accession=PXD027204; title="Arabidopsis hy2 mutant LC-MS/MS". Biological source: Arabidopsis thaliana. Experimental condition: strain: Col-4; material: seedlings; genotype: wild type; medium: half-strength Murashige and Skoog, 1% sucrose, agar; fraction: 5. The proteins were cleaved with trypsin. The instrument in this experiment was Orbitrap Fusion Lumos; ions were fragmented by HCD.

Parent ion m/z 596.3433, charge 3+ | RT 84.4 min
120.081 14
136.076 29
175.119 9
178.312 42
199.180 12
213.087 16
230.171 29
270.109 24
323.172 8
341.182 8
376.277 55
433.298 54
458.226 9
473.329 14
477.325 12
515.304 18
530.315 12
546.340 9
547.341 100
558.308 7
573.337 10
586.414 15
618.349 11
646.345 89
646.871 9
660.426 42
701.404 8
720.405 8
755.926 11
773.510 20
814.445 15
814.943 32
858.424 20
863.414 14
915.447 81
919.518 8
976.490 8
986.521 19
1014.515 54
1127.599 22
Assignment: (tmt)-DLGMPDGVLINGK(tmt)
Confidence: 99%
Theoretical neutral mass: 1786.0065 Da | Precursor error: +0.9 ppm | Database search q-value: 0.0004 | Measured neutral mass: 1786.008 Da
Annotated peaks: 376.277 -> y1, 433.298 -> y2, 547.341 -> y3, 660.426 -> y4, 773.510 -> y5, 515.304 -> b3, 646.345 -> b4, 858.424 -> b6, 915.447 -> b7, 1014.515 -> b8, 1127.599 -> b9, 530.315 -> y3-NH3, 618.349 -> a4, 986.521 -> a8, 213.087 -> PD internal, 270.109 -> PDG internal, 230.171 -> tag ion